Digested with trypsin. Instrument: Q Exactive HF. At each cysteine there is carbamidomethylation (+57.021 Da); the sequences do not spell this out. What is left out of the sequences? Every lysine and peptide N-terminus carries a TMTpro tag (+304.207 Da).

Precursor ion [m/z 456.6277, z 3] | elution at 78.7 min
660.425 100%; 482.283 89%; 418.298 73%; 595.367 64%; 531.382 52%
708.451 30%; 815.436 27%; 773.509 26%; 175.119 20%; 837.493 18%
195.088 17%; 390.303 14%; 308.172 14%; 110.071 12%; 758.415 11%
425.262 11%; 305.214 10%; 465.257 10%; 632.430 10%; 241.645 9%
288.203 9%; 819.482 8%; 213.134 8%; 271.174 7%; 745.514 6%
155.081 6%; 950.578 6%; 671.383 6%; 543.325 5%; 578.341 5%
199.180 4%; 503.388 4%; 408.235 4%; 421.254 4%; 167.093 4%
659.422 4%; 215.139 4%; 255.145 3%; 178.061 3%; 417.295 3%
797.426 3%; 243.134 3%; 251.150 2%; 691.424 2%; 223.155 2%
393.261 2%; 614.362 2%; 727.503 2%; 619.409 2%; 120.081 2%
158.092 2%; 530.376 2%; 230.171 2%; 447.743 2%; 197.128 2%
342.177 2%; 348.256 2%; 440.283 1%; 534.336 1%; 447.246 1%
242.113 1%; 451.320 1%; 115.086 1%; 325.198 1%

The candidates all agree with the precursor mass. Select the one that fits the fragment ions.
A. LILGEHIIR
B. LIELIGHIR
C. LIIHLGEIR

B = LIELIGHIR. b and y ions matched: 6 for A, 14 for B and 6 for C.

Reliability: 99%
Fragment assignments:
imm. H	110.071
y1-NH3	158.092
internal GH-CO	167.093
y1	175.119
internal GH	195.088
y3^2	213.134
internal IE-CO	215.139
internal HI-CO	223.155
y4^2	241.645
internal IE	243.134
internal HI	251.150
y2-NH3	271.174
y2	288.203
whole tag	305.214
internal IGH	308.172
a1	390.303
y3-NH3	408.235
b1	418.298
internal LIGH	421.254
y3	425.262
y4-NH3	465.257
y4	482.283
a2	503.388
b2	531.382
y5-NH3	578.341
y5	595.367
a3	632.430
b3	660.425
y6-NH3	691.424
y6	708.451
a4	745.514
b4	773.509
y7-H2O	819.482
y7	837.493
y8	950.578